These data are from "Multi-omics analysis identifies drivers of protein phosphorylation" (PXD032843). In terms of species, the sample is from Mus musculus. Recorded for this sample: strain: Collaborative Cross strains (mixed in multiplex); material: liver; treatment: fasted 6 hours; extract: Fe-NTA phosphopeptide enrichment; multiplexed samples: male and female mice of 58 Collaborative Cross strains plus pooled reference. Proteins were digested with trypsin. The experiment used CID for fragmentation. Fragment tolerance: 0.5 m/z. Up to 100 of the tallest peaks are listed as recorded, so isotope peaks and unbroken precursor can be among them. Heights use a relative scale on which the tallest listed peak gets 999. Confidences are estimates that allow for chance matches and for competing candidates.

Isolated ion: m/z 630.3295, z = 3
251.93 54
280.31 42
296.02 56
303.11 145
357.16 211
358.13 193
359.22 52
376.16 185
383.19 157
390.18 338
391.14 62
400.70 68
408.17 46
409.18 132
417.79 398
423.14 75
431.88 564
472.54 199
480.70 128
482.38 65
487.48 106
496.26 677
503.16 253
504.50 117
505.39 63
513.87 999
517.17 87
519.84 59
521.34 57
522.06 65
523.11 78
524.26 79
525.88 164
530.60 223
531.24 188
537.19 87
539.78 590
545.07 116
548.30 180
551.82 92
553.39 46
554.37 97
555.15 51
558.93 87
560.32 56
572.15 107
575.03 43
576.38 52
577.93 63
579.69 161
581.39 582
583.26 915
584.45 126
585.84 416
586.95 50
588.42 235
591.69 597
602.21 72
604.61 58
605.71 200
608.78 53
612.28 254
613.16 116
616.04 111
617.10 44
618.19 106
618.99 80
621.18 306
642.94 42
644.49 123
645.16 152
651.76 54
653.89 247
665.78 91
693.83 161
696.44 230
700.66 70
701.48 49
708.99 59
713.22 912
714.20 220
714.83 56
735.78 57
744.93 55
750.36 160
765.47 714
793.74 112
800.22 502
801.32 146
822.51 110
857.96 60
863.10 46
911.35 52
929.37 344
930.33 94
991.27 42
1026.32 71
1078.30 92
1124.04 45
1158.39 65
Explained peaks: 303.11 -> y3+; 390.18 -> y4+; 503.16 -> y5+; 713.22 -> y7+; 357.16 -> y7++; 800.22 -> y8+; 400.70 -> y8++; 929.37 -> y9+; 1026.32 -> y10+; 513.87 -> y10++; 653.89 -> y12++; 583.26 -> b4+; 696.44 -> b5+; 545.07 -> b8++; 693.83 -> b11++; 750.36 -> b12++; 793.74 -> b13++; 822.51 -> b14++; 857.96 -> b15++; 548.30 -> y11-H3PO4++; 496.26 -> b8-H3PO4++; 1158.39 -> b9-H2O+; 539.78 -> b9-H3PO4++; 579.69 -> b9-H2O++; 744.93 -> b13-H3PO4++; 391.14 -> y4+ isotope; 584.45 -> b4+ isotope; 714.20 -> y7+ isotope; 801.32 -> y8+ isotope; 930.33 -> y9+ isotope
Best match: (tmt)-GAPQLS(ph)PESPLLSGAR
Confidence: very high, 99%
Other possibilities: none
Modified residues: a TMT 6/10/11-plex tag on the N-terminus and phosphorylation on S6
Mass error: +0.4 ppm
Intensity explained: 47%
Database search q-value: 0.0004
Protein match: Max-like protein X (Mlx, O08609)
Position in protein: 40-55
Taxon: Mus musculus
Observed mass: 1887.967 Da